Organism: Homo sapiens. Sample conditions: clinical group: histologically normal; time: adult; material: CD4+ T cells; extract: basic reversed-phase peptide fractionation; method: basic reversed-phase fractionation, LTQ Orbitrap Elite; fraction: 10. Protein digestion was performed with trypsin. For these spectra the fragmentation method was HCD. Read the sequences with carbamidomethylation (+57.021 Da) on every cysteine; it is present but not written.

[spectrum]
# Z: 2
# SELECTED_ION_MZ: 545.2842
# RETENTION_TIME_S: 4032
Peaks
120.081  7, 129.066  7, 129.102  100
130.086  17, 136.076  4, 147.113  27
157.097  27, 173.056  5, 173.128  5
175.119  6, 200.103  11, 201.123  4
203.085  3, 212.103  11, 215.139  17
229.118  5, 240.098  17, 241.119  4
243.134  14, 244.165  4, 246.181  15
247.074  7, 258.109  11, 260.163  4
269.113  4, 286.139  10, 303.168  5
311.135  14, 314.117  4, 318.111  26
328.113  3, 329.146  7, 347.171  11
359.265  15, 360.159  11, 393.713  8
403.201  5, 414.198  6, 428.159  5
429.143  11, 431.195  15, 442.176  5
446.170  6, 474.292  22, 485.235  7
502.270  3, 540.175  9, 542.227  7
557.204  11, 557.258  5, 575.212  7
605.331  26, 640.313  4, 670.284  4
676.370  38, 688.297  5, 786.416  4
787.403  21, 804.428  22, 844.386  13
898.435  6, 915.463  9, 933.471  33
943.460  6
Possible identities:
- [Carbamyl]-IEQAMDLVK (prob. 99%)
Elemental formula: C46H80N12O16S | Monoisotopic mass: 1088.5536 Da | Precursor mass error: +0.2 ppm | Matched intensity: 75% | Bond coverage: 8 of 8 | Observed mass: 1088.554 Da
Peak annotations:
129.102 a1
676.370 y6
933.471 y8
147.113 y1
157.097 b1
318.111 internal AMD
605.331 y5
804.428 y7
474.292 y4
787.403 y7-NH3
240.098 internal EQ-H2O
130.086 y1-NH3
246.181 y2
359.265 y3
431.195 internal AMDL
311.135 internal EQA-H2O
844.386 b7
200.103 internal QA
360.159 internal MDL
258.109 internal EQ
286.139 b2
915.463 y8-H2O
393.713 y7-H2O^2+
485.235 b4
247.074 internal MD
329.146 internal EQA
414.198 b3
943.460 b8
446.170 internal QAMD
229.118 internal DL
303.168 y5^2+
786.416 y7-H2O
201.123 internal DL-CO
203.085 internal AM